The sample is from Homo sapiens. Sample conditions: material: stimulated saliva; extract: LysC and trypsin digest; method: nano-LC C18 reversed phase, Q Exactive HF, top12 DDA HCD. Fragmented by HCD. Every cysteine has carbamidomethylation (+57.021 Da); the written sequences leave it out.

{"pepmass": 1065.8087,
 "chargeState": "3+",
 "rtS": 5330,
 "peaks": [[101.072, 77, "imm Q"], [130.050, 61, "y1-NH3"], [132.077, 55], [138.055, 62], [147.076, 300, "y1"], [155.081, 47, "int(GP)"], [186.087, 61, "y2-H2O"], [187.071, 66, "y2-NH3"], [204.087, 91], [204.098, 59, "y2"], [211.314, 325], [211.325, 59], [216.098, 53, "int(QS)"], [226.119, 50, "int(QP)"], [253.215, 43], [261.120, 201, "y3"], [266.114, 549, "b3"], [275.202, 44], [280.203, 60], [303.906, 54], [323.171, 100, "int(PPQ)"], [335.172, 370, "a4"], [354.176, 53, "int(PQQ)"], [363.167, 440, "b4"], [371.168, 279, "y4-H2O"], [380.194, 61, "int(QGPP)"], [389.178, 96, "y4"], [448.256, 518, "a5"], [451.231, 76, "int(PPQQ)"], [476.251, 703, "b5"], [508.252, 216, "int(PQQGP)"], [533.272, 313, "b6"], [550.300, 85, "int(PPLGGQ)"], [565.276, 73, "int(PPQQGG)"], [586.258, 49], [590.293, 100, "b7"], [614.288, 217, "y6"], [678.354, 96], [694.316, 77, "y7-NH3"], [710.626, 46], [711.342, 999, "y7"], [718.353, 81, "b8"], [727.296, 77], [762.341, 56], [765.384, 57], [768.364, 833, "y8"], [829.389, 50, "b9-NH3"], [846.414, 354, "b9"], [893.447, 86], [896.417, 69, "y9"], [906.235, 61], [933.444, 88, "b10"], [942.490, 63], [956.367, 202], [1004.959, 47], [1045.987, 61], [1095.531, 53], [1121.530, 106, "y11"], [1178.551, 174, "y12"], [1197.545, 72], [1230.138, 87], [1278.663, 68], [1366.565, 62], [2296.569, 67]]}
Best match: [Gln->pyro-Glu]-QGPPLGGQQSQPSAGDGNQDDGPQQGPPQQGGQ [0.99]
Cleavages seen: 18 of 32
Measured neutral mass: 3194.404 Da
Residues whose order the peaks leave open: Q1-P3, Q11-D21, P23-Q24, P28-Q29